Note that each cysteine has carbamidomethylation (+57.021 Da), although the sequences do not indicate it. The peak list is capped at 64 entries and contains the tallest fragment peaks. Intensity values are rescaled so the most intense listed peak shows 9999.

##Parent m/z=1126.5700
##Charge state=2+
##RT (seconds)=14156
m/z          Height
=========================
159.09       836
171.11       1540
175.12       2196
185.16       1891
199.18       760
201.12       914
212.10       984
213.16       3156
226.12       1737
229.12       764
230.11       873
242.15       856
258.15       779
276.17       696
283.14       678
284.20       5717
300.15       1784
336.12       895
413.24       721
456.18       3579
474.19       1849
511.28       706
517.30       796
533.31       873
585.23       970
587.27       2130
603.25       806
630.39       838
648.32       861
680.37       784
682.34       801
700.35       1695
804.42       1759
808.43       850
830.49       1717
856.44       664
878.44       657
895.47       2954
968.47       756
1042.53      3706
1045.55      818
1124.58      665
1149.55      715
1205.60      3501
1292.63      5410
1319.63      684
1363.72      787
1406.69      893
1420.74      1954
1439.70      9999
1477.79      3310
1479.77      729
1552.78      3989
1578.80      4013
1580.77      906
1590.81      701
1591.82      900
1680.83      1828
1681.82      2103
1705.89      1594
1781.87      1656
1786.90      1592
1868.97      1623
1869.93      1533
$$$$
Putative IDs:
- LLDETQIFSYFSQFGTVTR, 0.99
Modifications: none; Elemental formula: C104H154N24O32; Mass error: +4.1 ppm; Protein: MKI67 FHA domain-interacting nucleolar phosphoprotein (NIFK, Q9BYG3); Residues the ladder does not order: L1-E4, G15-V17
Explained peaks: 175.12 (y_1), 199.18 (a_2), 258.15 (int. GTV), 276.17 (y_2), 533.31 (y_5), 680.37 (y_6), 682.34 (b_6-H2O), 700.35 (b_6), 808.43 (y_7), 878.44 (y_8-NH3), 895.47 (y_8), 1042.53 (y_9), 1205.60 (y_10), 1292.63 (y_11), 1439.70 (y_12), 1552.78 (y_13), 1680.83 (y_14), 1781.87 (y_15)

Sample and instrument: The specimen is from Homo sapiens. Experimental condition: strain: OVISE; material: cultured cells; genotype: ARID1A mutant with tet-inducible wild-type ARID1A; treatment: doxycycline (ARID1A induction); dose: 1 µg/ml; time: 96 h; medium: RPMI 1640 with 10% fetal calf serum. MS/MS fragmentation: HCD.